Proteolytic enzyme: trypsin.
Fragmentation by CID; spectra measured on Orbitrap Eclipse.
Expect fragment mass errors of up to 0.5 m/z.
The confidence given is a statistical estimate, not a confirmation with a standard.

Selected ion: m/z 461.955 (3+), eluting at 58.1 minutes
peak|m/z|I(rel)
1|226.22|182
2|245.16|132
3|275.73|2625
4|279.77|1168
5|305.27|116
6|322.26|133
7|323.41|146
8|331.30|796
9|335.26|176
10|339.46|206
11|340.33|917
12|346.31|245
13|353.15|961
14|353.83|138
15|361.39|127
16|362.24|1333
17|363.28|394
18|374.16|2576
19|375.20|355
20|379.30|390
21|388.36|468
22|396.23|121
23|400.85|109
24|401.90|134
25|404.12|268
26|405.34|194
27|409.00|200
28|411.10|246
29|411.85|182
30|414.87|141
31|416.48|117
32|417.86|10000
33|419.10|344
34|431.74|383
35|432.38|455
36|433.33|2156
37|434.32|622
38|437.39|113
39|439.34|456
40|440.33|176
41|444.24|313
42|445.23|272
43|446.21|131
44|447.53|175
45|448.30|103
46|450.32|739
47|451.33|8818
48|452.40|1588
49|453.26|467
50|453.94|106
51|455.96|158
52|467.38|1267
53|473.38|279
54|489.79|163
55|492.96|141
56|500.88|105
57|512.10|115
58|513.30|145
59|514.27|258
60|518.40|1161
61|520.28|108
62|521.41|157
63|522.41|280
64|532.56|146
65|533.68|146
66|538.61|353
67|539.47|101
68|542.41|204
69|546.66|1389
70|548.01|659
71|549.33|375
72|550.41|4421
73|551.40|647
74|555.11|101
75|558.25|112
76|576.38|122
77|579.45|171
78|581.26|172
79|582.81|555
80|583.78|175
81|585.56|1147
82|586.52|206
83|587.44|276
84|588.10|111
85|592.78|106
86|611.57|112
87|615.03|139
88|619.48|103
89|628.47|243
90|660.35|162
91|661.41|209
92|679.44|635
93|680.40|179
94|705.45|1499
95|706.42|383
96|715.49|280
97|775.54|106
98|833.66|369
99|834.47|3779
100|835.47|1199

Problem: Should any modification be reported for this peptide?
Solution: Yes. Modification list: a TMTpro tag on the N-terminus and a TMTpro tag on K7.

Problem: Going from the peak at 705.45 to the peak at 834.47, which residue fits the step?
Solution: The interval measures 129.02 and matches glutamate (E), residue mass 129.04.

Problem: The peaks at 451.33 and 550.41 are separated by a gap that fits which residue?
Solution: Taking the difference yields 99.08, in agreement with valine (V), residue mass 99.07.

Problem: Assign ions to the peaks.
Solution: y1 (451.33); y2 (550.41); y2++ (275.73); y3 (679.44); y3++ (340.33); b1 (362.24); b3++ (279.77); b4 (705.45); b4++ (353.15); b5 (834.47); b5++ (417.86); b6++ (467.38); y3-H2O (661.41); a2 or y1-H2O (433.33); b1 13C (363.28); y1 13C (452.40); y2 13C (551.40); y3 13C (680.40); b4 13C (706.42); b5 13C (835.47)

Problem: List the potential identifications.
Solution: (tmtpro)-GVPFEVK(tmtpro) (85%)